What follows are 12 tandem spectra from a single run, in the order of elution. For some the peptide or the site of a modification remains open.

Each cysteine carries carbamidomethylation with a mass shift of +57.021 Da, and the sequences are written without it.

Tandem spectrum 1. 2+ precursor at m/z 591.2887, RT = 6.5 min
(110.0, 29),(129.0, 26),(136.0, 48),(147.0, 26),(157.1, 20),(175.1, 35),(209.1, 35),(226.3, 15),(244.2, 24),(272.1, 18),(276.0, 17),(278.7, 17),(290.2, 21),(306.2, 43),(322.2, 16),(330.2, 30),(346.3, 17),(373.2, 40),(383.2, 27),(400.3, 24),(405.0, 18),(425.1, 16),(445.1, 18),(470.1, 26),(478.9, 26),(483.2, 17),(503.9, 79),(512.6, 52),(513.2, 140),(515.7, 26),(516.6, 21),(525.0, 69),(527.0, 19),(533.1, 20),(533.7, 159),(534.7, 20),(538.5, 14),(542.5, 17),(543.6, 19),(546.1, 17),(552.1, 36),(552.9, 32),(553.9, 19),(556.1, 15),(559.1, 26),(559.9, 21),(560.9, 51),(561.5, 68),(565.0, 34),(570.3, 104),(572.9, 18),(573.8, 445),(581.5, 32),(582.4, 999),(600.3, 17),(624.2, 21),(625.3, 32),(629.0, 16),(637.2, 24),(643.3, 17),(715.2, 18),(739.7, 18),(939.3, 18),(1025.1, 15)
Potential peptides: not identified

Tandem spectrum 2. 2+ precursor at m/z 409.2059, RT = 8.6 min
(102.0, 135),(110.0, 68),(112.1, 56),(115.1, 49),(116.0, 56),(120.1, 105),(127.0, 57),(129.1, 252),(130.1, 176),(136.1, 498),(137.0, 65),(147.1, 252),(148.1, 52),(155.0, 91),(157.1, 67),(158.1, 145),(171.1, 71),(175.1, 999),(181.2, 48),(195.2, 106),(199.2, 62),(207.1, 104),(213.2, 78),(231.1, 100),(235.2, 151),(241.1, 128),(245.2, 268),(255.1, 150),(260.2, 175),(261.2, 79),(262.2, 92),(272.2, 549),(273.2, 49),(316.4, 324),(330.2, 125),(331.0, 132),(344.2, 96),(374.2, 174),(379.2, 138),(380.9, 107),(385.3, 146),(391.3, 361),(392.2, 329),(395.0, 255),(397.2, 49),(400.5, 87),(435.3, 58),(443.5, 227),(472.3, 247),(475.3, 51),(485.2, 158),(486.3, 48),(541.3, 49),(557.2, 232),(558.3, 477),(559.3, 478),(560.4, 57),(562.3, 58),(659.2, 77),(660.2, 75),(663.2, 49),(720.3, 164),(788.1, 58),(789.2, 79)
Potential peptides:
#1 EESSIPR: 0.98
Peak identities: {"175.1": "y1", "272.2": "y2", "559.3": "y5", "472.3": "y4", "255.1": "y2-NH3", "385.3": "y3", "158.1": "y1-NH3", "102.0": "a1", "241.1": "b2-H2O", "231.1": "a2", "157.1": "y1-H2O", "560.4": "y5 13C", "541.3": "y5-H2O"}

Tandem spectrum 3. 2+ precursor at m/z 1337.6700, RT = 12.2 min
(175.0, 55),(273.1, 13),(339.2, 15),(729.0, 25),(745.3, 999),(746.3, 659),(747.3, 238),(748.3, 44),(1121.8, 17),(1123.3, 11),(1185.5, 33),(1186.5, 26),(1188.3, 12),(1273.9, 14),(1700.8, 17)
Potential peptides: no peptide assigned

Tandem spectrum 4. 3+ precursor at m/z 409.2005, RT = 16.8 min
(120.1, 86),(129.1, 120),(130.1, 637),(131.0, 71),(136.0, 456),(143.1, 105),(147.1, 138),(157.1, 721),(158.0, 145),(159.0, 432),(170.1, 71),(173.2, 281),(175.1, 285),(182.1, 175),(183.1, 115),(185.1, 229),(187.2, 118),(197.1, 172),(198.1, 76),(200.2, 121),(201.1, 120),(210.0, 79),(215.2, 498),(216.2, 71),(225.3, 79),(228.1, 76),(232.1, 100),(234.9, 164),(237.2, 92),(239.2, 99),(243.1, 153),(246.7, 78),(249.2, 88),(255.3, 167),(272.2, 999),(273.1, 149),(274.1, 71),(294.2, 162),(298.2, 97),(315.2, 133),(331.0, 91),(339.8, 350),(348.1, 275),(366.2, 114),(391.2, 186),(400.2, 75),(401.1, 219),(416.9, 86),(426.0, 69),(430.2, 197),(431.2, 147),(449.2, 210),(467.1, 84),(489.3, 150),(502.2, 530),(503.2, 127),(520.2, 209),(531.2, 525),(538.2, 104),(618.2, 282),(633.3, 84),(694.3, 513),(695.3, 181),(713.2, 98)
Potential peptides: unknown

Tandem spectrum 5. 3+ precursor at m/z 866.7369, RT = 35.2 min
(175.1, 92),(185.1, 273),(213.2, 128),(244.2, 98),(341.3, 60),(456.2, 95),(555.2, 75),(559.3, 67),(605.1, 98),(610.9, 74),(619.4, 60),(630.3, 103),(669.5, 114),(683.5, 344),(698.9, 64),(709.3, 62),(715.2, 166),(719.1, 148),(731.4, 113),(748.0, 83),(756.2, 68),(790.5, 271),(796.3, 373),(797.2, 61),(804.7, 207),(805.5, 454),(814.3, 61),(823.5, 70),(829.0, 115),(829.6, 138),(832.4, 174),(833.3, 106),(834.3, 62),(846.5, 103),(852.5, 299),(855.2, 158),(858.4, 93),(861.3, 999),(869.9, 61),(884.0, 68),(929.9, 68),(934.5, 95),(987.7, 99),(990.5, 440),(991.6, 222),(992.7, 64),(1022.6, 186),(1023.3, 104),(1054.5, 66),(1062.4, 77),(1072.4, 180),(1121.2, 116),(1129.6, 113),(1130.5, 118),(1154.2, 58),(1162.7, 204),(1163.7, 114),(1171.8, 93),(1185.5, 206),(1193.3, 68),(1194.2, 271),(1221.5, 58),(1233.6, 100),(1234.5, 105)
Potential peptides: no peptide assigned

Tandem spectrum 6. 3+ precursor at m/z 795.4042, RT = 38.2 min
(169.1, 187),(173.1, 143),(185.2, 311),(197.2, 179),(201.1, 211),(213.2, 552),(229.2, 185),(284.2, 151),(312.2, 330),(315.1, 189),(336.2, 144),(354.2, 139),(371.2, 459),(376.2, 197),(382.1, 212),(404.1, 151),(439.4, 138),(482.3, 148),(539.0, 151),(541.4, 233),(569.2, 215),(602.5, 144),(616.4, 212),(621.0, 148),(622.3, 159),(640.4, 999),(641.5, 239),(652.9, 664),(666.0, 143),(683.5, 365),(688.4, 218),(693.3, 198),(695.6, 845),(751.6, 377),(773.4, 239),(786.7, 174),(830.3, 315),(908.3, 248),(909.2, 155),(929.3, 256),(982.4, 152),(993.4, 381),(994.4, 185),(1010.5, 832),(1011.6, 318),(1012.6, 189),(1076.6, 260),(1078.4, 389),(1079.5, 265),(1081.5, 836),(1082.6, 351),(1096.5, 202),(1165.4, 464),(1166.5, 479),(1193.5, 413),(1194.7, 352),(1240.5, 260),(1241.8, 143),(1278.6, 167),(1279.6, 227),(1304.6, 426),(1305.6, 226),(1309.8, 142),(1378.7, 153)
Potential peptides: no reliable match

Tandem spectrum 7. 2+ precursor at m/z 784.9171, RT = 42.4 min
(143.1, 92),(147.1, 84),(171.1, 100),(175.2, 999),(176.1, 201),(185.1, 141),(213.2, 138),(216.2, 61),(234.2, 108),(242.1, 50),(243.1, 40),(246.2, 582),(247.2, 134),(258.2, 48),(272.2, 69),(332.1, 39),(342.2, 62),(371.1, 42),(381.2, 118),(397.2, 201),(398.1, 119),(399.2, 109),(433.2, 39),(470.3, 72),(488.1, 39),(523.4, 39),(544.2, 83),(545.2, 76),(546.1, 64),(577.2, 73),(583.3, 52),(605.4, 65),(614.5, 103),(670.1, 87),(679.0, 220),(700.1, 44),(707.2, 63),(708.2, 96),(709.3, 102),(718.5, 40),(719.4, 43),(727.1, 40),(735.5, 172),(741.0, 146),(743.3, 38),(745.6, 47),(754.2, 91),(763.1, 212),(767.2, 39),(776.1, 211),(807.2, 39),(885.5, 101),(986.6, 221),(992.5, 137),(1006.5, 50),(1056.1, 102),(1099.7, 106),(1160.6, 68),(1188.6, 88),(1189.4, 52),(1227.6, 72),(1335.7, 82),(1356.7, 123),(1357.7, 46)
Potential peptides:
#1 TEKEGLTPKDHVSK: 0.65
Peak identities: {"776.1": "prec-H2O²⁺", "213.2": "b2-H2O", "234.2": "y2", "1099.7": "b10", "670.1": "y12²⁺", "147.1": "y1", "1335.7": "b12", "342.2": "b3-NH3", "216.2": "y2-H2O", "1006.5": "y9-H2O", "488.1": "b4"}

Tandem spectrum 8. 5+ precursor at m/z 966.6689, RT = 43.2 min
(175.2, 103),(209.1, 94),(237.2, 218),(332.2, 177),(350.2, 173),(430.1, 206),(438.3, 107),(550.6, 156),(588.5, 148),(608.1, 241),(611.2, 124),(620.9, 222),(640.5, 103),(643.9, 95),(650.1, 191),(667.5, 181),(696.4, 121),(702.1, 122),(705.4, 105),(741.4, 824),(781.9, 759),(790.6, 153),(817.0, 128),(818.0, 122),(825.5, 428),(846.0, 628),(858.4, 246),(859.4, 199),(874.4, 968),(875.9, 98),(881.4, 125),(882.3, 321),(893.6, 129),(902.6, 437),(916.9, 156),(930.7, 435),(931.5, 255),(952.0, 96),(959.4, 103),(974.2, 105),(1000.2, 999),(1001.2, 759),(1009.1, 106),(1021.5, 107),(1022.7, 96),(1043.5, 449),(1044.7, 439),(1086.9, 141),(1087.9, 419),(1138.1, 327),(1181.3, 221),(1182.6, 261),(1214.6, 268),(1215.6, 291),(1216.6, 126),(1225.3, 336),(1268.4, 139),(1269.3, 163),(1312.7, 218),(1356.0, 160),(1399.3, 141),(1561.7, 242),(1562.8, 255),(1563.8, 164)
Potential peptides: no reliable match

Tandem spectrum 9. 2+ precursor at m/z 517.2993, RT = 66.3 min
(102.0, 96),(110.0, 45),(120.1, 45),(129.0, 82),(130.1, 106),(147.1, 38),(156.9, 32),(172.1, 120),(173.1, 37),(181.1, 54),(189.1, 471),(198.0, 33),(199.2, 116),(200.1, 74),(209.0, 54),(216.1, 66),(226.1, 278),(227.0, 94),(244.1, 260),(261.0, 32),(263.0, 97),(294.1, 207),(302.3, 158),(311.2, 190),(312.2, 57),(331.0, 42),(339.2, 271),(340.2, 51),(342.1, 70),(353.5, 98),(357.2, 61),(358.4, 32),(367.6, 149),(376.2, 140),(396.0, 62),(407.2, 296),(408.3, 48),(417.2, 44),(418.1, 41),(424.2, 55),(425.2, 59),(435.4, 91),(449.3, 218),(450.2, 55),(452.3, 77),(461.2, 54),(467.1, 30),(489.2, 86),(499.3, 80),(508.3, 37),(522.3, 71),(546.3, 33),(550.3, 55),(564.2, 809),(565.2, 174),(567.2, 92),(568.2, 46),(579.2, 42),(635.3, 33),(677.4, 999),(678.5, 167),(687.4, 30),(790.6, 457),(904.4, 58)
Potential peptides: no peptide assigned

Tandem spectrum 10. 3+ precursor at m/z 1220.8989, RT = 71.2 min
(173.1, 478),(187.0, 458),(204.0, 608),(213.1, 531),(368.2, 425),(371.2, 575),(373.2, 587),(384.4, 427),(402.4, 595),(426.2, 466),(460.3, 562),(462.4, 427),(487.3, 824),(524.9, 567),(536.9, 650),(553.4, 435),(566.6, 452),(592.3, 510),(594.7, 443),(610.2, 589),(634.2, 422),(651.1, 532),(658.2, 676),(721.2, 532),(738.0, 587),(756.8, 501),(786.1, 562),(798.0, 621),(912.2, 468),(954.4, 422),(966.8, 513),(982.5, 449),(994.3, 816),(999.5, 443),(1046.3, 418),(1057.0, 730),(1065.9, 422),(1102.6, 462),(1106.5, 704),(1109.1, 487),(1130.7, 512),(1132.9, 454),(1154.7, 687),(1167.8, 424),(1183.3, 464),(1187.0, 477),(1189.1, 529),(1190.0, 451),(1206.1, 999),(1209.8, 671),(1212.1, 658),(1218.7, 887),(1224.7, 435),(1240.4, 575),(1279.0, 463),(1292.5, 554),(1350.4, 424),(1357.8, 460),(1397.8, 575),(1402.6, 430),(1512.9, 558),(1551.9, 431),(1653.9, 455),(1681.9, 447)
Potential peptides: no confident match

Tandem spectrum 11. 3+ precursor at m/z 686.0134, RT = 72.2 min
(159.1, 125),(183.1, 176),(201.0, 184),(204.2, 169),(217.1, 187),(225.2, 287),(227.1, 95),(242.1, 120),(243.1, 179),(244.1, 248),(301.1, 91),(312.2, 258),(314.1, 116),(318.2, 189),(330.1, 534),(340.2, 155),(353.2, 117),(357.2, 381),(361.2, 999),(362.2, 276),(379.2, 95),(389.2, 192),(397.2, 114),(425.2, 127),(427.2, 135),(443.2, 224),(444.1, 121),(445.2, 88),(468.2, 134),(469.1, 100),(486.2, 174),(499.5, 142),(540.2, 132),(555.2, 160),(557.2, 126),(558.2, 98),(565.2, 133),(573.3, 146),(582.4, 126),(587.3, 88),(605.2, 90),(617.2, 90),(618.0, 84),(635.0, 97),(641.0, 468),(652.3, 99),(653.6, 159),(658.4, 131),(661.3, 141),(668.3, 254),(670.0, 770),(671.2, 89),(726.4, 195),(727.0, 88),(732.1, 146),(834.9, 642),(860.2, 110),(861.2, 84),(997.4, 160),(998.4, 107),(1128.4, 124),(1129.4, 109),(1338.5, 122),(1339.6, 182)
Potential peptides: not identified

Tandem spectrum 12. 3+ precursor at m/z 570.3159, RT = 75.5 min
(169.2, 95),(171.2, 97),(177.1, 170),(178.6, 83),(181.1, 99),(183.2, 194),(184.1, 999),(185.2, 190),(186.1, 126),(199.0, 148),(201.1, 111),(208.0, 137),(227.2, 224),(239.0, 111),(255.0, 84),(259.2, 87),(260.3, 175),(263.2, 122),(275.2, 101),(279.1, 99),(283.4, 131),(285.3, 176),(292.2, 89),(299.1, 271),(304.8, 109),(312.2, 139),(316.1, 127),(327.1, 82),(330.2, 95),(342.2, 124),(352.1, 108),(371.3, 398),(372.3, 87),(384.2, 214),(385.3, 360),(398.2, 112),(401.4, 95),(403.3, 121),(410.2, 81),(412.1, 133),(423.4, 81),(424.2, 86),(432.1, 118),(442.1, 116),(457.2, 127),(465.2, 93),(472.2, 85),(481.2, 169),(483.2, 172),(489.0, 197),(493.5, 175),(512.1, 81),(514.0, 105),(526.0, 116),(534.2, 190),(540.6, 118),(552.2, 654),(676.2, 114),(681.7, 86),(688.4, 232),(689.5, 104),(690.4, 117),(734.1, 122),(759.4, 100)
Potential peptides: no confident match

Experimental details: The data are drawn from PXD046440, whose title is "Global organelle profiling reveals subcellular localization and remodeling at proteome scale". Species in the dataset: Homo sapiens and Human coronavirus OC43. Conditions of this sample: strain: HEK293; material: cells. Proteins were proteolysed with trypsin. Which instrument and fragmentation? Orbitrap Fusion Lumos and HCD. The fragment scans are low resolution (about ±0.5 m/z).